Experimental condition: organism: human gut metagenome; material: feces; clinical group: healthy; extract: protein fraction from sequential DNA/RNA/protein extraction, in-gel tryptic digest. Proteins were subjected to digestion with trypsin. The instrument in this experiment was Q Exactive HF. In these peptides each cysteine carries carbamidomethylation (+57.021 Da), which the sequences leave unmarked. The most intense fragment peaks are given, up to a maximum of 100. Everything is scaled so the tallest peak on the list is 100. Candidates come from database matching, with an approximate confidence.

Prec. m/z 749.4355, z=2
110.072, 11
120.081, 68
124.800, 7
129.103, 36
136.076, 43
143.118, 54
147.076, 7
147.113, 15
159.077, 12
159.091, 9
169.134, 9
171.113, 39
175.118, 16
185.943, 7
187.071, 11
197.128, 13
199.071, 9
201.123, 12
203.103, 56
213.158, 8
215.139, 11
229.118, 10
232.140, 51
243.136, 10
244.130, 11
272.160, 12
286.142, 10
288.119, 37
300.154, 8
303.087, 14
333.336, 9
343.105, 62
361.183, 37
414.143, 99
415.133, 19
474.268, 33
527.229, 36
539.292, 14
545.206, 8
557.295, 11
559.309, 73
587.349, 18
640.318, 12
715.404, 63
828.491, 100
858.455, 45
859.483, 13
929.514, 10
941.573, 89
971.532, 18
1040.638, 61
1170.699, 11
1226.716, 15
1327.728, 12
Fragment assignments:
m/z 175.12: y1 +R
m/z 232.14: y2 +G
m/z 361.18: y3 +E
m/z 474.27: y4 +L
m/z 587.35: y5 +L
m/z 715.40: y6 +Q
m/z 828.49: y7 +L
m/z 941.57: y8 +L
m/z 1040.64: y9 +V
m/z 1226.72: y11 +GE
m/z 171.11: b2 +GI
m/z 272.16: b3 +T
m/z 557.30: b6 +GEV
m/z 539.29: b6-H2O
m/z 143.12: a2
m/z 159.08: TG internal
m/z 187.07: GE internal
m/z 197.13: IT-H2O internal
m/z 201.12: EV-CO internal
m/z 213.16: VL internal
m/z 215.14: IT internal
m/z 229.12: EV internal
m/z 288.12: TGE internal
m/z 300.15: LEG internal
Rank 1: GITGEVLLQLLEGR
Conf.: very strong, 99%
Lower-ranked matches: none in contention
Mods: none
Theoretical neutral mass: 1496.8562 Da
Precursor error: +0.1 ppm
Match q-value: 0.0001
Observed mass: 1496.856 Da
Order not fixed by the main ion series: G1-I2, G4-E5